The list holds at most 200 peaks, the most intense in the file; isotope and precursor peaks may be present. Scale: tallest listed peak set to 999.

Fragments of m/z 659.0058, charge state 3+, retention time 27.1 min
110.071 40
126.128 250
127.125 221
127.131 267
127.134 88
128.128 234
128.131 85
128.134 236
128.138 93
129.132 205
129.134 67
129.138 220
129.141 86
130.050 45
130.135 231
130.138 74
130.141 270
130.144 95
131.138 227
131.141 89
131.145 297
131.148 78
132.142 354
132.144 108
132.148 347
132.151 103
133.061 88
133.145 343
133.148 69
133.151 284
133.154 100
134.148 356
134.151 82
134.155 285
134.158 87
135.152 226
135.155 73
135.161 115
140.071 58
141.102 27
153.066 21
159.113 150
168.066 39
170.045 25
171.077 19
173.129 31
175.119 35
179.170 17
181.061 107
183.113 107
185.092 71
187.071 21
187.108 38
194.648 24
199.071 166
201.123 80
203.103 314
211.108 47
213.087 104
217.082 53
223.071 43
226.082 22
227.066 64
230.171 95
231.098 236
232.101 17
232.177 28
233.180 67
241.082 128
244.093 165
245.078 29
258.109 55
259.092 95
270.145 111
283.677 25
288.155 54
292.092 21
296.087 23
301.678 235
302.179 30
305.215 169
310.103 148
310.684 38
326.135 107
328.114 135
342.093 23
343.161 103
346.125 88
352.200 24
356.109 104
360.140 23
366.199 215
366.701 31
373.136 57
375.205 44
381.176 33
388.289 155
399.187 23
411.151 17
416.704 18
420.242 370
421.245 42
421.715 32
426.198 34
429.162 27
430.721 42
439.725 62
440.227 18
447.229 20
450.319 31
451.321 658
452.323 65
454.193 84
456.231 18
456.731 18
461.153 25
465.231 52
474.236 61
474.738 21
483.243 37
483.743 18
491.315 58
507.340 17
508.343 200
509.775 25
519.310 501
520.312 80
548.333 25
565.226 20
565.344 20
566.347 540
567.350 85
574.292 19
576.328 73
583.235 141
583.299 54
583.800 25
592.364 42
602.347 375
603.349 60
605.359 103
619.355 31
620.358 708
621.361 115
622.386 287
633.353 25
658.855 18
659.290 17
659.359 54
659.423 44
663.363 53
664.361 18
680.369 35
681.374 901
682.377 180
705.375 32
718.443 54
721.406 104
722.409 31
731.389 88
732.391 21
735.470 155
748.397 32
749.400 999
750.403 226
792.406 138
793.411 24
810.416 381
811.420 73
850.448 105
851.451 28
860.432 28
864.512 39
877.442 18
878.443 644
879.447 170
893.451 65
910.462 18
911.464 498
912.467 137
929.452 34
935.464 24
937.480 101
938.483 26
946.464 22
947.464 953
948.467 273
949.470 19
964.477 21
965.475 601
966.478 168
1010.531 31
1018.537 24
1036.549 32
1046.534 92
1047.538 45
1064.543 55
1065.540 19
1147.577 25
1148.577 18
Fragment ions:
b(4)	749.40
b(6)-H2O	947.46
y(3)	681.37
b(3)	620.36
y(1)	451.32
b(5)	878.44
b(6)	965.48
y(2)	566.35
b(2)	519.31
y(5)	911.46
y(4)	810.42
b(3)-H2O	602.35
b(1)	420.24
reporter	134.15
reporter	132.14
reporter	132.15
reporter	133.15
internal TE-CO	203.10
reporter	131.15
reporter	134.16
reporter	133.15
b(6)-H2O+i	948.47
reporter	130.14
reporter	127.13
reporter	126.13
reporter	128.13
internal TE	231.10
reporter	128.13
reporter	130.14
reporter	131.14
reporter	135.15
b(4)+i	750.40
reporter	127.13
reporter	129.14
reporter	129.13
y(3)+i	682.38
b(5)+i	879.45
intact tag	305.22
b(6)+i	966.48
internal ES-H2O	199.07
internal SV-CO	159.11
y(4)-H2O	792.41
y(5)+i	912.47
internal EES-H2O	328.11
internal EE-H2O	241.08
b(3)+i	621.36
reporter	135.16
internal SVT-H2O	270.15
reporter	132.14
internal VT-H2O	183.11
a(5)	850.45
internal TE-H2O	213.09
a(4)	721.41
reporter	132.15
a(6)	937.48
reporter	133.15
internal EE	259.09
reporter	130.14
reporter	128.14
b(7)-H2O	1046.53
reporter	131.14
reporter	127.13
b(4)-H2O	731.39
internal EES	346.13
reporter	134.16
reporter	129.14
y(2)+i	567.35
reporter	128.13
reporter	134.15
b(2)+i	520.31
internal VT	201.12
reporter	131.15
reporter	130.14
y(4)+i	811.42
reporter	135.16
reporter	133.15
reporter	129.13
y(1)+i	452.32
y(5)-H2O	893.45
internal ED-H2O	227.07
b(3)-H2O+i	603.35
a(2)	491.32
b(7)	1064.54
internal SVT	288.16
internal ES	217.08
y(3)-H2O	663.36
b(7)-H2O+i	1047.54
a(3)	592.36
b(1)+i	421.25
internal SV	187.11
a(7)	1036.55
internal VT-CO	173.13
a(4)+i	722.41
y(6)	1010.53
internal ED	245.08
b(5)-H2O	860.43
a(5)+i	851.45
a(6)+i	938.48
b(8)-H2O	1147.58
y(2)(2+)	283.68
y(2)-H2O	548.33
internal TEDD	461.15
y(4)-H2O+i	793.41
internal TEE	360.14
b(4)-H2O+i	732.39
y(5)-H2O(2+)	447.23
b(6)-H2O+2i	949.47
b(7)+i	1065.54
y(5)(2+)+i	456.73
b(8)-H2O+i	1148.58
y(5)(2+)	456.23
y(3)-H2O+i	664.36
internal TE+i	232.10
Best candidate: [TMTpro]-DVTEESVTEDDK[TMTpro]
ID confidence: 99%
Mods: a TMTpro tag on the N-terminus and a TMTpro tag on K12; Precursor error: +1.5 ppm; Backbone bonds with an ion: 11 of 11; From protein: Overexpressed in colon carcinoma 1 protein (OCC1, Q8TAD7); Location: 23-34; Taxon: Homo sapiens; Neutral mass: 1973.996 Da; Stretches of unproven order: none

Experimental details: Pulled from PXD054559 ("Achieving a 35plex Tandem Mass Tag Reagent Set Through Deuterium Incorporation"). Sample source (organism): Homo sapiens. Conditions of this sample: material: cells. Digested with trypsin. Fragmentation mode: HCD.